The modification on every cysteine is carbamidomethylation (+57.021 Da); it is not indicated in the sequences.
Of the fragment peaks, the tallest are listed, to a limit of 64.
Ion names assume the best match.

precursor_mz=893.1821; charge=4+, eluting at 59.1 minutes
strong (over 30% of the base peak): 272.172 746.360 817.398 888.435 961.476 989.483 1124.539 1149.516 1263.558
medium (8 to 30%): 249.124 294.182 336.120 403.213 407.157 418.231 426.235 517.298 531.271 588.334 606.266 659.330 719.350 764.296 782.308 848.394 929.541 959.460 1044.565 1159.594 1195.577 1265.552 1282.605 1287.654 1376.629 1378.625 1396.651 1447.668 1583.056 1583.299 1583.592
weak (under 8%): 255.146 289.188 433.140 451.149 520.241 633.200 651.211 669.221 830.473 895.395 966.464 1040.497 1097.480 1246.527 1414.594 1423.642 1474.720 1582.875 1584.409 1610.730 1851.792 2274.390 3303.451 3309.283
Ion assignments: 289.19 [y(3) +AAK], 418.23 [y(4) +E], 517.30 [y(5) +V], 588.33 [y(6) +A], 830.47 [y(8) +NK], 929.54 [y(9) +V], 1044.57 [y(10) +D], 1159.59 [y(11) +N(deam)], 1287.65 [y(12) +Q], 249.12 [b(2) +TF], 1040.50 [b(18)-NH3²⁺]
Sequence: TFPTINPTTEEVICHVQEADQN(deam)DVNKAVEAAK
ID confidence: 0.90
Elemental formula: C152H241N41O56S
Error: +0.0 ppm
Intensity explained: 10%
Bond coverage: 10 of 31
Source protein: Aldehyde dehydrogenase,putative (G4LWI3)
Protein's organism: Schistosoma mansoni
Observed mass: 3568.699 Da
Stretches of unproven order: T1-F2, P3-D20, N25-K26, A30-K32

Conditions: Taxonomy: Schistosoma mansoni. The sample: material: esophageal fragment; time: adult, 45 days after mouse infection. For digestion, trypsin was used.